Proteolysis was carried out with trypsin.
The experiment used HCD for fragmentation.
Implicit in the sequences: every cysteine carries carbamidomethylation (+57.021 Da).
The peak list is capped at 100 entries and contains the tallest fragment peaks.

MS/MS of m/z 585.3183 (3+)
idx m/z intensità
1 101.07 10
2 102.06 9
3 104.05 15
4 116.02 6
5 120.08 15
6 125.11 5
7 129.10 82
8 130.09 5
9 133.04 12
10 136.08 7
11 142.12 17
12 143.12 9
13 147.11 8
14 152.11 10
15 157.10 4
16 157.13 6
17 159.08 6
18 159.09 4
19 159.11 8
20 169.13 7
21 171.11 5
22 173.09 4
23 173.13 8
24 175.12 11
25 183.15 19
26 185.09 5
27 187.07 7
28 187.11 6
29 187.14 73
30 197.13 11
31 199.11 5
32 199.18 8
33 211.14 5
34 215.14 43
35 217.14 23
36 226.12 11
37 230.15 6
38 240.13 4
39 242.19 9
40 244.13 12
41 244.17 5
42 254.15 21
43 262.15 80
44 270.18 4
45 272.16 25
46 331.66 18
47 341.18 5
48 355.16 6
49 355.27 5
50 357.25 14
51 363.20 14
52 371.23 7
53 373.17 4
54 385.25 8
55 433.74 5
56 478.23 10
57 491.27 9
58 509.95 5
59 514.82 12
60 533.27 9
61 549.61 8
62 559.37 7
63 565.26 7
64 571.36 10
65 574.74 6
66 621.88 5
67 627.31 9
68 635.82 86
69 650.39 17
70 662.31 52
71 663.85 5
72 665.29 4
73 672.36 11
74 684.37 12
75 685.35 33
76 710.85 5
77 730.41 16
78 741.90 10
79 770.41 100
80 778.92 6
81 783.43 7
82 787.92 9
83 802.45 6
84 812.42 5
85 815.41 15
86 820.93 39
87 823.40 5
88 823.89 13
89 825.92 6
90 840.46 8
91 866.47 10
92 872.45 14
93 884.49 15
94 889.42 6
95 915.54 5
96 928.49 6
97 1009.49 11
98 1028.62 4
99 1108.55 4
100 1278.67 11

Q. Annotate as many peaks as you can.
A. {"y_1": 175.12, "y_2": 262.15, "y_5": 533.27, "y_9": 889.42, "y_12++": 635.82, "y_13++": 685.35, "y_14++": 741.90, "y_15++": 770.41, "y_16++": 820.93, "b_2": 215.14, "b_3": 272.16, "b_4": 385.25, "y_12-NH3++": 627.31, "y_16-NH3++": 812.42, "b_2-H2O": 197.13, "b_3-H2O": 254.15, "a_2": 187.14, "a_3": 244.17, "a_4": 357.25, "internal-GV-CO": 129.10, "internal-GL-CO": 143.12, "internal-GV": 157.10, "internal-TG": 159.08, "internal-GL": 171.11, "internal-QP": 226.12, "internal-GLV": 270.18, "internal-TGLV": 371.23, "imm. Q": 101.07, "imm. M": 104.05}

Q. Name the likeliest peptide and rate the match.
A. LTGLVPRQPGAMGVDSR
Probability: 0.99
Apparently also in the isolation window: MLGETCADCGTILLQDKQRK [z=4] - y_1 147.11, y_4 559.37, y_6 802.45, y_7 915.54, y_8 1028.62